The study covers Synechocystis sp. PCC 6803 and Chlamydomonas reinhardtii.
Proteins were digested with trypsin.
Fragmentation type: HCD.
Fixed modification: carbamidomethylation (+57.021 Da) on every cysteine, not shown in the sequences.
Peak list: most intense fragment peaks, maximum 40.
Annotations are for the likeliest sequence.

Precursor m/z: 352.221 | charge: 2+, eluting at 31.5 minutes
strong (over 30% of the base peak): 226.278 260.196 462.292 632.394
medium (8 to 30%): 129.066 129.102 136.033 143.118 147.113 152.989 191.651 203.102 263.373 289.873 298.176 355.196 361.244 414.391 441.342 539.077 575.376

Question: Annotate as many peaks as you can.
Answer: 147.113 (y1+); 260.196 (y2+); 361.244 (y3+); 462.292 (y4+); 575.376 (y5+); 632.394 (y6+); 129.066 (b2+); 129.102 (y1-H2O+); 203.102 (TT internal)

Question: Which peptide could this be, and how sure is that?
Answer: AGITTLK, 0.99

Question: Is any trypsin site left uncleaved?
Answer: None present.

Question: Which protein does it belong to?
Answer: DNA-directed RNA polymerase (rpoA, A0A218N9C3, Chlamydomonas reinhardtii), residues 693 to 699.